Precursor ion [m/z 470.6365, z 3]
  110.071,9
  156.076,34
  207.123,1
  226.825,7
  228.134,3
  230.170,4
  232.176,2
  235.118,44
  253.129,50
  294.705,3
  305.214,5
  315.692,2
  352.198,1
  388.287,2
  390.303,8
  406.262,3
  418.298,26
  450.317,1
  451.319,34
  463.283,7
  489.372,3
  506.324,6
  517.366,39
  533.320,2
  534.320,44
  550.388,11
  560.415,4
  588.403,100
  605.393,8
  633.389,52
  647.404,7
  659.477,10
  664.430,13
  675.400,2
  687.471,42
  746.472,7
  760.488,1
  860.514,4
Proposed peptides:
1. [+304.2071]-TGAVINVK[+304.2071]: very high, 99%
Modified residues: a TMTpro tag on the N-terminus and a TMTpro tag on K8
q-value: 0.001
Species: Bdellovibrio bacteriovorus
Neutral mass: 1408.888 Da
Assigned peaks: b4 = 633.389 | b3 = 534.320 | y1 = 451.319 | y3 = 664.430 | y2 = 550.388 | a4 = 605.393 | y3-17 = 647.404 | b5 = 746.472 | b2 = 463.283 | a3 = 506.324 | cleaved tag = 305.214 | b6 = 860.514 | internal GAV = 228.134 | b1 = 406.262 | y4-17 = 760.488

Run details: The sample material stems from Bdellovibrio bacteriovorus HD100. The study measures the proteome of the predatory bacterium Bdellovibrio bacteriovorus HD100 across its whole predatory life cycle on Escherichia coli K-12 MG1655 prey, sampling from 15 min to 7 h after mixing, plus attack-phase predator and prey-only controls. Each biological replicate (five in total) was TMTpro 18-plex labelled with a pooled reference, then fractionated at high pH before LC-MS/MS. Enzyme: trypsin. Recorded on Orbitrap Fusion Lumos.